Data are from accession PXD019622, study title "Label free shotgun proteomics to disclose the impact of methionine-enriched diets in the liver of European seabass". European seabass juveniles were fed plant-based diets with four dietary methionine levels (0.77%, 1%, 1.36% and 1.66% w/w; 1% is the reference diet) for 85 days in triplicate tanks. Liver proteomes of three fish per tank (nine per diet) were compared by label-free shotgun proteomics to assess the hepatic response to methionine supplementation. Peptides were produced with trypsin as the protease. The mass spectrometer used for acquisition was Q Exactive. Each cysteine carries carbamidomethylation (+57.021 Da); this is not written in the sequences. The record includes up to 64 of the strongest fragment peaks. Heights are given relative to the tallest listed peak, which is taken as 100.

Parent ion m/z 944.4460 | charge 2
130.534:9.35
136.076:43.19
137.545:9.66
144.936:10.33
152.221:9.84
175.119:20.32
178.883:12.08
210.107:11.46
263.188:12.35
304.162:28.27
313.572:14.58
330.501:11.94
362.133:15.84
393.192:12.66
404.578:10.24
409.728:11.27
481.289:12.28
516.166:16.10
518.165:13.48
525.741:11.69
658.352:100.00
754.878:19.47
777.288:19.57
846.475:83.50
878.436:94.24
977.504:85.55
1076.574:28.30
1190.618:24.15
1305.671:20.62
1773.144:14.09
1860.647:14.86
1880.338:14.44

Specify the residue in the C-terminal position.
Arginine, R.

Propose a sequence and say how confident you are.
ESYGFNNVVGYPKEER
Confidence: 0.99
Lower-ranked matches: none in contention

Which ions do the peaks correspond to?
- 658.35: y(5)+
- 878.44: y(7)+
- 977.50: y(8)+
- 136.08: immonium Y
- 1076.57: y(9)+
- 304.16: y(2)+
- 1190.62: y(10)+
- 175.12: y(1)+
- 754.88: y(13)++
- 362.13: b(3)-H2O+

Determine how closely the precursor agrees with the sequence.
The mass error is -1.3 ppm, as the calculated m/z is 944.4472.

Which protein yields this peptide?
Dimethylglycine dehydrogenase, mitochondrial (dmgdh, A0A8C4DC00), residues 452 to 467.

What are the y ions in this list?
y1, y2, y5, y7, y8, y9, y10 and y13.

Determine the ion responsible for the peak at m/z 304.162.
mz=304.162; ion=y(2)+; description=the last 2 residues (ER), charge 1+